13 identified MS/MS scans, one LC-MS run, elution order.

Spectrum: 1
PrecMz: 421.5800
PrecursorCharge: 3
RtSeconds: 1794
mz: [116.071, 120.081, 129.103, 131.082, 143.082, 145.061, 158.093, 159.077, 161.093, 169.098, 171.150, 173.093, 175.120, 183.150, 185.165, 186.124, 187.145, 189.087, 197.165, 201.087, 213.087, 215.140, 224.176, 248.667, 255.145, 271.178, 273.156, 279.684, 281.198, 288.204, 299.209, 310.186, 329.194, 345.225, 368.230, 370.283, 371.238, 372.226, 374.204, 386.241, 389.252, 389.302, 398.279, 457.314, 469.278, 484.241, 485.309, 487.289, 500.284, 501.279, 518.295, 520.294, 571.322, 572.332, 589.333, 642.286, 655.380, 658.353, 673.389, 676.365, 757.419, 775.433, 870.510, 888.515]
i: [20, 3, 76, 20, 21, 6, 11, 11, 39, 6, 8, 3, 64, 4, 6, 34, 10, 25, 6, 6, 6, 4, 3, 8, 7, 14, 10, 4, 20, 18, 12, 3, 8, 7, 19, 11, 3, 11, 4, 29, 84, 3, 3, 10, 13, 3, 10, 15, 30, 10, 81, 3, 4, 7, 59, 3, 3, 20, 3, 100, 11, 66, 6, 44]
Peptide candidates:
1) AFRLVSAETLR [firm, 99%]
PTMs: none
Precursor mass error: +3.1 ppm
Bonds covered: 8 of 10
Taxon: Homo sapiens
Peak labels:
mz,ion
120.081,imm. F
131.082,int(SA-CO)
158.093,y1-NH3
159.077,int(SA)
173.093,int(AE-CO)
175.120,y1
186.124,y3-H2O++
187.145,int(TL-CO)
201.087,int(AE)
215.140,int(TL)
271.178,y2-NH3
288.204,y2
329.194,b6-NH3++
371.238,y3-H2O
372.226,y3-NH3
389.252,y3
500.284,y4-H2O
518.295,y4
571.322,y5-H2O
589.333,y5
658.353,y6-H2O
676.365,y6
757.419,y7-H2O
775.433,y7
870.510,y8-H2O
888.515,y8

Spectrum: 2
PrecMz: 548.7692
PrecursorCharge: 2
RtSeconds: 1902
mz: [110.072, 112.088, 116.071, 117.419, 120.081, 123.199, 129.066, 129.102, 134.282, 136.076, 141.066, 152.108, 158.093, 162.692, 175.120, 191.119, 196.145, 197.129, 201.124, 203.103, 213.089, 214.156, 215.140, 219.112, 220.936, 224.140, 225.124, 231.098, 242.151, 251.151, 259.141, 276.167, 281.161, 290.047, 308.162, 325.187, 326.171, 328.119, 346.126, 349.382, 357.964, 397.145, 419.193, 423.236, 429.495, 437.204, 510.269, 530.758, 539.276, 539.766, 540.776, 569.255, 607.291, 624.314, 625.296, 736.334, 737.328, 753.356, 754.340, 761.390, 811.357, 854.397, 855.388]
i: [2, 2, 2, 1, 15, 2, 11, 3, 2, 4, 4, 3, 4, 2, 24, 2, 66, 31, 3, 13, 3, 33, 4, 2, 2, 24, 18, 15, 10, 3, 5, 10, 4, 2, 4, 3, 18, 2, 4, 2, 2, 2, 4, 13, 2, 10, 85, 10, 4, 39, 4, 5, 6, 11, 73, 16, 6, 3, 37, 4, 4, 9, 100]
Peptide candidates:
1) QLTEN(+0.98)SFTR [firm, 99%]
PTMs: deamidation on N5
Precursor mass error: +3.8 ppm
Bonds covered: 7 of 8
Taxon: Homo sapiens
Peak labels:
mz,ion
112.088,imm. R-NH3
120.081,imm. F
158.093,y1-NH3
175.120,y1
197.129,int(LT-H2O)
203.103,int(TE-CO)
213.089,int(TE-H2O)
214.156,a2
215.140,int(LT)
224.140,b2-H2O
225.124,b2-NH3
231.098,int(TE)
242.151,b2
259.141,y2-NH3
276.167,y2
325.187,b3-H2O
326.171,b3-NH3
346.126,int(TEN(+0.98))
419.193,y7-H2O++
423.236,y3
510.269,y4
539.766,prec-H2O++
569.255,b5-H2O
607.291,y5-H2O
625.296,y5
736.334,y6-H2O
754.340,y6
855.388,y7

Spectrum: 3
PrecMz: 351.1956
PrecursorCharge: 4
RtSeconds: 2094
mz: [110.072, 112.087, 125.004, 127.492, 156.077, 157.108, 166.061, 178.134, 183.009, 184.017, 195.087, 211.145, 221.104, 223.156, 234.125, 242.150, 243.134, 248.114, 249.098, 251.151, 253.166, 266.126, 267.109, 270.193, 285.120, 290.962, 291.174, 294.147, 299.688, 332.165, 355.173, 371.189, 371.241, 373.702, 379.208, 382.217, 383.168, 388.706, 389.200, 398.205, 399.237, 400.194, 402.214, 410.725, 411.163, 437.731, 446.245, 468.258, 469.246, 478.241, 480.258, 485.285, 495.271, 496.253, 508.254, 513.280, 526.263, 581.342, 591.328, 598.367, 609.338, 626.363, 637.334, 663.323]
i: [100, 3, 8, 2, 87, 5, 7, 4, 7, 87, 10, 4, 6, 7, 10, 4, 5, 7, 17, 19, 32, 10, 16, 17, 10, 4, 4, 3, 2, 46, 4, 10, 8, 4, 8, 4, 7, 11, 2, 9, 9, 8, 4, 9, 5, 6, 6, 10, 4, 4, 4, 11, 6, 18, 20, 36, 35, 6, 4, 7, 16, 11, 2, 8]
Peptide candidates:
1) LRENLLHGALEH [firm, 99%]
PTMs: none
Precursor mass error: +0.6 ppm
Bonds covered: 10 of 11
Taxon: Homo sapiens
Peak labels:
mz,ion
110.072,imm. H
112.087,imm. R-NH3
156.077,y1
195.087,int(HG)
223.156,int(LH-CO)
242.150,int(GAL)
243.134,int(LE)
251.151,int(LH)
253.166,b2-NH3
266.126,int(HGA)
267.109,y2-H2O
270.193,b2
285.120,y2
332.165,y6++
371.241,a3
379.208,int(LHGA)
388.706,y7++
398.205,y3
399.237,b3
400.194,int(REN)
469.246,y4
485.285,a4
495.271,b4-H2O
496.253,b4-NH3
508.254,y5-H2O
513.280,b4
526.263,y5
598.367,a5
609.338,b5-NH3
626.363,b5
663.323,y6

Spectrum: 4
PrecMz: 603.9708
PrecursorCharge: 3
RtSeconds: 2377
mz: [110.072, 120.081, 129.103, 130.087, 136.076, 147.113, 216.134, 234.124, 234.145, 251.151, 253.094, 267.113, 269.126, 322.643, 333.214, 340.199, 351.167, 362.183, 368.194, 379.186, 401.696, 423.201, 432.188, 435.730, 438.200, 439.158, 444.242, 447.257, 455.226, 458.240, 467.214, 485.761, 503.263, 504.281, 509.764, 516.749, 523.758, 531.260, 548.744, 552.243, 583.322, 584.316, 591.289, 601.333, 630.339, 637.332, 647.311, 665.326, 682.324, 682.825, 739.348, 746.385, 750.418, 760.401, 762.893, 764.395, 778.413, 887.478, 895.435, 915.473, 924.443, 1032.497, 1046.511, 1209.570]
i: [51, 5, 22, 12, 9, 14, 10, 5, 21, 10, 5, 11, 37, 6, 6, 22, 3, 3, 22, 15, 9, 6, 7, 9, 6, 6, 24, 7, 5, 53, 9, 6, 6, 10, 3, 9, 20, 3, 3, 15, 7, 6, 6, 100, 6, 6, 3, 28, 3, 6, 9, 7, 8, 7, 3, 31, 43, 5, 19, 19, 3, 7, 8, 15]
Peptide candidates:
1) LGDHELLHMYPGNVSK [firm, 99%]
PTMs: none
Precursor mass error: +1.4 ppm
Bonds covered: 13 of 15
Taxon: Homo sapiens
Peak labels:
mz,ion
110.072,imm. H
129.103,y1-H2O
130.087,y1-NH3
136.076,imm. Y
147.113,y1
216.134,y2-H2O
234.145,y2
251.151,int(LH)
253.094,int(DH)
269.126,int(PGN)
333.214,y3
368.194,int(PGNV)
423.201,b4
432.188,int(YPGN)
439.158,int(GDHE)
447.257,y4
455.226,int(PGNVS)
458.240,b8++
504.281,y5
516.749,y9++
523.758,b9++
552.243,b5
583.322,y6-H2O
601.333,y6
637.332,a6
647.311,b6-H2O
665.326,b6
682.324,b12++
739.348,b13++
746.385,y7-H2O
750.418,a7
760.401,b7-H2O
762.893,y13++
764.395,y7
778.413,b7
887.478,a8
895.435,y8
915.473,b8
1032.497,y9
1046.511,b9
1209.570,b10

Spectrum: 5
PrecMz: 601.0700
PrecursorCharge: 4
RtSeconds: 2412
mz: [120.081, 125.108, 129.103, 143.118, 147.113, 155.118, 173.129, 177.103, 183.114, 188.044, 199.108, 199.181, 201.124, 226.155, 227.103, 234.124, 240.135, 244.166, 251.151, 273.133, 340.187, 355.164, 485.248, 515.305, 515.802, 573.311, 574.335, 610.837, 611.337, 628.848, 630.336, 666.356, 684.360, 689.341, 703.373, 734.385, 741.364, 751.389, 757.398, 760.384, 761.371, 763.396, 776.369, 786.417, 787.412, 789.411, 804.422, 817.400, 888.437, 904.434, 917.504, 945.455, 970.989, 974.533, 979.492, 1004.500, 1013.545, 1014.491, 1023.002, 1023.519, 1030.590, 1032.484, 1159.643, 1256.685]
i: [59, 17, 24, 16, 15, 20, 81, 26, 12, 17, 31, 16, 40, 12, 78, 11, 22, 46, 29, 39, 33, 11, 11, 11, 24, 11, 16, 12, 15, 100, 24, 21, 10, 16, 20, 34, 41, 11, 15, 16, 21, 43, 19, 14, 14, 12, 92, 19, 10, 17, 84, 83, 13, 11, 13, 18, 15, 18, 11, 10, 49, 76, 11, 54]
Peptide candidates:
1) LSGFGGRVDAGQPELLTERSSPK [firm, 99%]
PTMs: none
Precursor mass error: +4.6 ppm
Bonds covered: 12 of 22
Taxon: Homo sapiens
Peak labels:
mz,ion
120.081,imm. F
129.103,y1-H2O
147.113,y1
173.129,a2
183.114,b2-H2O
199.108,int(PE-CO)
201.124,b2
226.155,y2-H2O
227.103,int(PE)
240.135,b3-H2O
244.166,y2
340.187,int(PEL)
355.164,int(QPE)
515.802,y9++
574.335,y5
628.848,y11++
666.356,y19+++
684.360,y12-NH3++
703.373,y6
734.385,y21+++
757.398,b8-NH3
763.396,y22+++
786.417,y7-H2O
804.422,y7
917.504,y8
1030.590,y9
1159.643,y10
1256.685,y11

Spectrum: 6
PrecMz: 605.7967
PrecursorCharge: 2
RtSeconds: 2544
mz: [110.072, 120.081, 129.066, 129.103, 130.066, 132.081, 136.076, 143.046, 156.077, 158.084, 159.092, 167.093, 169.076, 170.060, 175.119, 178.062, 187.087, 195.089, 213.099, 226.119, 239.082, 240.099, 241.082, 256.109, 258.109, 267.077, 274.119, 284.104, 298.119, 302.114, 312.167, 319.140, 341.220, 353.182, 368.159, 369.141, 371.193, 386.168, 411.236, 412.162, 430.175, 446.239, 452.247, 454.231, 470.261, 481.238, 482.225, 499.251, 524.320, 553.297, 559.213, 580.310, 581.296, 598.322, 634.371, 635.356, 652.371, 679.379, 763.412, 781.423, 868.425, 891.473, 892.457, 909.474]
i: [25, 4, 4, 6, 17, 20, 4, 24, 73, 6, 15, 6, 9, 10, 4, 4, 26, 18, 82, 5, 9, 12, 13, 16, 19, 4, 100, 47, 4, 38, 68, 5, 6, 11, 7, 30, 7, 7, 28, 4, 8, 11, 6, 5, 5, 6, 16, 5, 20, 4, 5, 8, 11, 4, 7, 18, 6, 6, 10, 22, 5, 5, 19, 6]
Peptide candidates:
1) DWQEQLVVGH [firm, 99%]
PTMs: none
Precursor mass error: +0.8 ppm
Bonds covered: 8 of 9
Taxon: Homo sapiens
Peak labels:
mz,ion
110.072,imm. H
156.077,y1
159.092,imm. W
195.089,y2-H2O
213.099,y2
240.099,int(QE-H2O)
258.109,int(QE)
274.119,a2
284.104,b2-H2O
302.114,b2
312.167,y3
341.220,int(QLV)
353.182,int(EQL-H2O)
368.159,int(QEQ-H2O)
371.193,int(EQL)
386.168,int(QEQ)
411.236,y4
412.162,b3-H2O
430.175,b3
446.239,y8-H2O++
470.261,int(EQLV)
499.251,int(QEQL)
524.320,y5
559.213,b4
635.356,y6-NH3
763.412,y7-H2O
781.423,y7
891.473,y8-H2O
892.457,y8-NH3
909.474,y8

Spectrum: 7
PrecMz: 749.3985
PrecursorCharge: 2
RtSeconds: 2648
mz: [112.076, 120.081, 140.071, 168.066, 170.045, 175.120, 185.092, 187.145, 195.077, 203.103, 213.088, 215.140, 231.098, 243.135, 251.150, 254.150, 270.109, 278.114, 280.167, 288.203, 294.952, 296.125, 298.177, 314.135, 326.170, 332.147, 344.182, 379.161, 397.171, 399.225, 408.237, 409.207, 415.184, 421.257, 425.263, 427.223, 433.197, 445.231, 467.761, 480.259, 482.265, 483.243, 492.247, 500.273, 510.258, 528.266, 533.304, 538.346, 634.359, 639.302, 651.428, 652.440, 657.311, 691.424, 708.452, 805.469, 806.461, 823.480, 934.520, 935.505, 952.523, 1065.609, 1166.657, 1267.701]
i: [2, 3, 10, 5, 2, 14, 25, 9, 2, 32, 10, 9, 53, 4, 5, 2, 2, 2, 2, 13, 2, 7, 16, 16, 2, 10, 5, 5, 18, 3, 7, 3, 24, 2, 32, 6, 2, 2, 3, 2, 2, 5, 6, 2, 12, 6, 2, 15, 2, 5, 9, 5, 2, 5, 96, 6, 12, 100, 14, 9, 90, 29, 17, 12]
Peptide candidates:
1) TETTLEN(+0.98)GLIHLR [firm, 99%]
PTMs: deamidation on N7
Precursor mass error: -0.7 ppm
Bonds covered: 11 of 12
Taxon: Homo sapiens
Peak labels:
mz,ion
175.120,y1
187.145,int(TL-CO)
203.103,a2
213.088,b2-H2O
215.140,int(TL)
231.098,b2
243.135,int(LE)
251.150,int(IH)
288.203,y2
314.135,b3-H2O
326.170,int(TLE-H2O)
332.147,b3
344.182,int(TLE)
399.225,int(N(+0.98)GLI)
408.237,y3-NH3
415.184,b4-H2O
421.257,int(GLIH)
425.263,y3
433.197,b4
445.231,int(ETTL)
467.761,y8-H2O++
528.266,b5-H2O
533.304,y9++
538.346,y4
634.359,y11++
651.428,y5
657.311,b6-H2O
691.424,y6-NH3
708.452,y6
806.461,y7-NH3
823.480,y7
934.520,y8-H2O
935.505,y8-NH3
952.523,y8
1065.609,y9
1166.657,y10
1267.701,y11

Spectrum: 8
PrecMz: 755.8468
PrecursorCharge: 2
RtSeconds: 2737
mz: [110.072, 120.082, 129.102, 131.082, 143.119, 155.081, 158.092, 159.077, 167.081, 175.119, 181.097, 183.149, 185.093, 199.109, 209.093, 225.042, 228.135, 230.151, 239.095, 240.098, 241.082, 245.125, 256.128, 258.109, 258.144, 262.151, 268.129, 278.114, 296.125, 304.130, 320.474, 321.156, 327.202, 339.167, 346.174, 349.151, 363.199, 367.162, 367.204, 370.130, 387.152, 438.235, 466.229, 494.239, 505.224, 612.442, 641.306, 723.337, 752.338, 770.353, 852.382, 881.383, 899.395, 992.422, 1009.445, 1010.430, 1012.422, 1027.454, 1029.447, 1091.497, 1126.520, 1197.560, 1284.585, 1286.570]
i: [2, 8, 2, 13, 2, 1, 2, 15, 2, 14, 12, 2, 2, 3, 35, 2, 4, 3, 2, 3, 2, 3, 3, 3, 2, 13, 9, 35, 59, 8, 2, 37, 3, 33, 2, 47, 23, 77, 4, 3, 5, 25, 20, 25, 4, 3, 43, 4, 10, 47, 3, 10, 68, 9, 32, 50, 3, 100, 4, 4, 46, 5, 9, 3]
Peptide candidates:
1) EPSAVQEEFMTSR [firm, 99%]
PTMs: none
Precursor mass error: +1.4 ppm
Bonds covered: 11 of 12
Taxon: Homo sapiens
Peak labels:
mz,ion
120.082,imm. F
131.082,int(SA-CO)
158.092,y1-NH3
159.077,int(SA)
167.081,int(PS-H2O)
175.119,y1
185.093,int(PS)
199.109,a2
209.093,b2-H2O
228.135,int(VQ)
240.098,int(QE-H2O)
245.125,y2-NH3
256.128,int(PSA)
258.109,int(QE)
258.144,int(SAV)
262.151,y2
296.125,b3-H2O
346.174,y3-NH3
363.199,y3
367.162,b4-H2O
387.152,int(QEE)
466.229,b5-H2O
494.239,y4
505.224,y8-H2O++
641.306,y5
723.337,b7-H2O
752.338,y6-H2O
770.353,y6
852.382,b8-H2O
881.383,y7-H2O
899.395,y7
1009.445,y8-H2O
1010.430,y8-NH3
1027.454,y8
1126.520,y9
1197.560,y10
1284.585,y11

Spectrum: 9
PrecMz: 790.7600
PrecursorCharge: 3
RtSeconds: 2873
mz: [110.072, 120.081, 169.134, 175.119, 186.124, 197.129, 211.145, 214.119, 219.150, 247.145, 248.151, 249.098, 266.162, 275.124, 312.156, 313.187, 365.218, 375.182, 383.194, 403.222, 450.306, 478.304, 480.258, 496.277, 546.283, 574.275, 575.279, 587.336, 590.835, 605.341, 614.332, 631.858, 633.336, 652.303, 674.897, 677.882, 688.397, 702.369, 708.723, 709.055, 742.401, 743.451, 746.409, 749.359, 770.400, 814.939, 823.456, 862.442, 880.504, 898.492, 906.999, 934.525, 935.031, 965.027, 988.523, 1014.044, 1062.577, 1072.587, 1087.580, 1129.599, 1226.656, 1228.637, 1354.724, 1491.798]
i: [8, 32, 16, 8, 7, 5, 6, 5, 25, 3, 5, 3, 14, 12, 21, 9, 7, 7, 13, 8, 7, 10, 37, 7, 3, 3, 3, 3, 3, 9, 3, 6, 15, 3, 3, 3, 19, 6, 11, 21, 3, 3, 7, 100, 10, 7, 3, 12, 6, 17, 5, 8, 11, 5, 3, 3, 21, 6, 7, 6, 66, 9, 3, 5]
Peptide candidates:
1) VFPVDALHHKPGPLLPGDSAFR [firm, 99%]
PTMs: none
Precursor mass error: -2.6 ppm
Bonds covered: 14 of 21
Taxon: Homo sapiens
Peak labels:
mz,ion
110.072,imm. H
120.081,imm. F
169.134,int(PV-CO)
175.119,y1
197.129,int(PV)
211.145,int(PL)
219.150,a2
247.145,b2
266.162,int(HK)
275.124,int(HH)
312.156,int(PVD)
365.218,int(PGPL)
375.182,y7++
383.194,int(PVDA)
403.222,int(HHK)
478.304,int(PGPLL)
480.258,y4
496.277,int(PVDAL)
633.336,int(PVDALH)
652.303,y6
677.882,y13++
746.409,y14++
749.359,y7
814.939,y15++
862.442,y8
898.492,y17-NH3++
906.999,y17++
1014.044,y19++
1062.577,y20++
1072.587,y10
1129.599,y11
1226.656,y12
1491.798,y14

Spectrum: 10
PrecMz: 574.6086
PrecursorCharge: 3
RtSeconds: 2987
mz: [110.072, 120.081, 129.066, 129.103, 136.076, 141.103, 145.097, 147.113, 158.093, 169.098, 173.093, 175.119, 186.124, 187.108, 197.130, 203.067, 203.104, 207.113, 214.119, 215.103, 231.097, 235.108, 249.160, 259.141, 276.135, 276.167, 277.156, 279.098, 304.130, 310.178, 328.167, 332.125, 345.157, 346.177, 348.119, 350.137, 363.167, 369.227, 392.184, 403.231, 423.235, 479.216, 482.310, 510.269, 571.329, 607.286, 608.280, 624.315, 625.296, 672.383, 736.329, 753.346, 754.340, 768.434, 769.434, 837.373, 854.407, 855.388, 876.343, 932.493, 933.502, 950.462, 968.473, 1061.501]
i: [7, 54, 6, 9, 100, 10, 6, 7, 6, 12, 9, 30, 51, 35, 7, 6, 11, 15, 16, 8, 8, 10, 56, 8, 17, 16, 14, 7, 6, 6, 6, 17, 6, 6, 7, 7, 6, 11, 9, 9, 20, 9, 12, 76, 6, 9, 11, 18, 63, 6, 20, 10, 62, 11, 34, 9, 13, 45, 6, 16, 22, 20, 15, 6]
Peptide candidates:
1) LYDSFQLTEN(+0.98)SFTR [firm, 99%]
PTMs: deamidation on N10
Precursor mass error: +5.5 ppm
Bonds covered: 11 of 13
Taxon: Homo sapiens
Peak labels:
mz,ion
120.081,imm. F
136.076,imm. Y
158.093,y1-NH3
175.119,y1
203.067,int(DS)
203.104,int(TE-CO)
207.113,int(SF-CO)
231.097,int(TE)
235.108,int(SF)
249.160,a2
276.135,int(FQ)
276.167,y2
277.156,b2
279.098,int(YD)
332.125,int(DSF-H2O)
345.157,int(SFQ-H2O)
350.137,int(DSF)
363.167,int(SFQ)
392.184,b3
423.235,y3
479.216,b4
510.269,y4
607.286,y5-H2O
625.296,y5
736.329,b6-H2O
754.340,b6
837.373,y7-H2O
855.388,y7
950.462,b8-H2O
968.473,b8

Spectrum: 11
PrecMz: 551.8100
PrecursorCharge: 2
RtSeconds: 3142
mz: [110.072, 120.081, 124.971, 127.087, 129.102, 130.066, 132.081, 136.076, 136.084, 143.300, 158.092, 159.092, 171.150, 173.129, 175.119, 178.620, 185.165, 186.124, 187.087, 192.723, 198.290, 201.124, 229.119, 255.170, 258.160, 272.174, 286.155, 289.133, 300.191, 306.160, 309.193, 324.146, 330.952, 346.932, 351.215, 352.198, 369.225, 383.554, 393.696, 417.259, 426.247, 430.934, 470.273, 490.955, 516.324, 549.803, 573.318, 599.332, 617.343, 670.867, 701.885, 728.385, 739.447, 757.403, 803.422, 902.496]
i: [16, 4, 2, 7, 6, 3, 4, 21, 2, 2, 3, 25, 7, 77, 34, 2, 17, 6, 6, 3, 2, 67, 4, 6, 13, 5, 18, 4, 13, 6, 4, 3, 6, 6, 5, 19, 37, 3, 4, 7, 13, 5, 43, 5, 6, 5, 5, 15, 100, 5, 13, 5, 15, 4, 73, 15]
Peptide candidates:
1) SLVWFTPPR [good, 90%]
PTMs: none
Precursor mass error: +7.5 ppm
Bonds covered: 7 of 8
Taxon: Homo sapiens
Peak labels:
mz,ion
120.081,imm. F
158.092,y1-NH3
159.092,imm. W
173.129,a2
175.119,y1
201.124,b2
258.160,int(VW-CO)
272.174,y2
286.155,int(VW)
300.191,b3
351.215,y3-H2O
352.198,y3-NH3
369.225,y3
470.273,y4
599.332,y5-H2O
617.343,y5
803.422,y6
902.496,y7

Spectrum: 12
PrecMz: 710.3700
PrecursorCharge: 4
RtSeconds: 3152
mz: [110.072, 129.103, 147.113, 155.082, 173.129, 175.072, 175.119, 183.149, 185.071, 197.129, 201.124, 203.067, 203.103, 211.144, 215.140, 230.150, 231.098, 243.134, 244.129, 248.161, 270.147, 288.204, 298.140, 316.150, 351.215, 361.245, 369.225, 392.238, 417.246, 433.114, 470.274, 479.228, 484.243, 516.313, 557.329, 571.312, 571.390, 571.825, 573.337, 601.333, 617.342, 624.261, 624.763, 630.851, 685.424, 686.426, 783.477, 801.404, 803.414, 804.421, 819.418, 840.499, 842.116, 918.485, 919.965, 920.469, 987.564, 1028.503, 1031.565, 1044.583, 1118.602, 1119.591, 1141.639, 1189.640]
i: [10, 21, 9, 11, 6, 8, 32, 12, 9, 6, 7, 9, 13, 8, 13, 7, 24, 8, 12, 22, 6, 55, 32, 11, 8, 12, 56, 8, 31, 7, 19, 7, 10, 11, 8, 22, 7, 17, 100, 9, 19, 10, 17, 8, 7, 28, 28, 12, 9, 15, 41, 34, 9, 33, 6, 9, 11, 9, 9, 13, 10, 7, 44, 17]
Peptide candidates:
1) SKQQLSRDSLLSGC(+57.02)HPGFGPLGVELR [good, 90%]
PTMs: carbamidomethylation on C14
Precursor mass error: -3.4 ppm
Bonds covered: 11 of 25
Taxon: Homo sapiens
Peak labels:
mz,ion
110.072,imm. H
155.082,int(PG)
173.129,int(LS-CO)
175.072,int(DS-CO)
175.119,y1
183.149,int(PL-CO)
201.124,int(LS)
203.067,int(DS)
211.144,int(PL)
215.140,int(EL-CO)
243.134,int(EL)
288.204,y2
298.140,int(DSL-H2O)
316.150,int(DSL)
392.238,y7++
417.246,y3
516.313,y4
571.312,y11++
573.337,y5
630.851,y12-H2O++
686.426,y6
783.477,y7
840.499,y8
987.564,y9
1028.503,b19++
1044.583,y10
1141.639,y11

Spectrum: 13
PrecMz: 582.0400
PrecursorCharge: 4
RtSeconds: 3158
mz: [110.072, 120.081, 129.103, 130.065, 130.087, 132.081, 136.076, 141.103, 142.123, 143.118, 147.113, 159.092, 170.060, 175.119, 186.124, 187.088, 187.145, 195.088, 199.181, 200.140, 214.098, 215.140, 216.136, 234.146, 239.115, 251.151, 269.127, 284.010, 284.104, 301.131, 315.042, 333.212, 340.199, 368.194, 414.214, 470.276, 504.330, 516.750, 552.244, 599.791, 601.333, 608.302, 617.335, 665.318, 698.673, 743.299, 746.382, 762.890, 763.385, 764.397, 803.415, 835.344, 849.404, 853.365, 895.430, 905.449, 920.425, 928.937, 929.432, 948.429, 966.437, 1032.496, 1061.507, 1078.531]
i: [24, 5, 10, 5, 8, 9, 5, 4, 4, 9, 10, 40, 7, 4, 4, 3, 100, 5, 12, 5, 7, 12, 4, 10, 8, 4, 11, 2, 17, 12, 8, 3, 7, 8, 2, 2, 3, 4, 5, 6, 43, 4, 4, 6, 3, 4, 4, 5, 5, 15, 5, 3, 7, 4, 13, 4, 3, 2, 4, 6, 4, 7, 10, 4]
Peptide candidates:
1) TLWN(+0.98)LGDHELLHMYPGNVSK [good, 95%]
PTMs: deamidation on N4
Precursor mass error: +2.1 ppm
Bonds covered: 10 of 19
Taxon: Homo sapiens
Peak labels:
mz,ion
110.072,imm. H
129.103,y1-H2O
130.087,y1-NH3
136.076,imm. Y
147.113,y1
159.092,imm. W
187.145,a2
215.140,b2
216.136,y2-H2O
234.146,y2
251.151,int(LH)
269.127,int(PGN)
333.212,y3
368.194,int(PGNV)
516.750,y9++
601.333,y6
746.382,y7-H2O
762.890,y13++
764.397,y7
895.430,y8
905.449,y16++
920.425,b8-H2O
1032.496,y9

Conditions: Organism(s): Homo sapiens. Fragment ions were generated by HCD.